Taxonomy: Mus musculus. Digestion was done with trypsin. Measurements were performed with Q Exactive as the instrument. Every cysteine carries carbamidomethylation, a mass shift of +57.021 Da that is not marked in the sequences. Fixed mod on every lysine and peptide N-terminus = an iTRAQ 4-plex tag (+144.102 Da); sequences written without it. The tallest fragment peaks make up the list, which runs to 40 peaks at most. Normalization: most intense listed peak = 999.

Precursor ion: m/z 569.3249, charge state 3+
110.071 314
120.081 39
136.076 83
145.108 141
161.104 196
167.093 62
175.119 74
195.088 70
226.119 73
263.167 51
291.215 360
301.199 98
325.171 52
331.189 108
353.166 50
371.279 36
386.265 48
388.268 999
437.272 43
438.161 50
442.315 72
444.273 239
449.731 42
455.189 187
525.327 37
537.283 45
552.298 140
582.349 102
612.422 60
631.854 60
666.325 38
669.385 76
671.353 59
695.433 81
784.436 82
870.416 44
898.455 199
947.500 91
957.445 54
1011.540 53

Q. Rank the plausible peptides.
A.
- WLPQNDLLGHPK (high, 98%)

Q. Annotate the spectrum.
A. 291.215 is y1, 388.268 is y2, 525.327 is y3, 263.167 is y3(2+), 582.349 is y4, 695.433 is y5, 631.854 is y10(2+), 331.189 is b1, 444.273 is b2, 669.385 is b4, 898.455 is b6, 1011.540 is b7, 167.093 is GH-CO internal, 195.088 is GH internal, 226.119 is PQ internal, 455.189 is PQND internal, 110.071 is immonium H, 145.108 is cleaved tag

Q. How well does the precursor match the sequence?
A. Calculated m/z: 569.3258; error: -1.5 ppm.

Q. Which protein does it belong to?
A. UDP-glucuronosyltransferase 2B17 (Ugt2b17, P17717), residues 357 to 368; number of other genes with the same peptide: 21.

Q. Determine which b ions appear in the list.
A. b1, b2, b4, b6 and b7.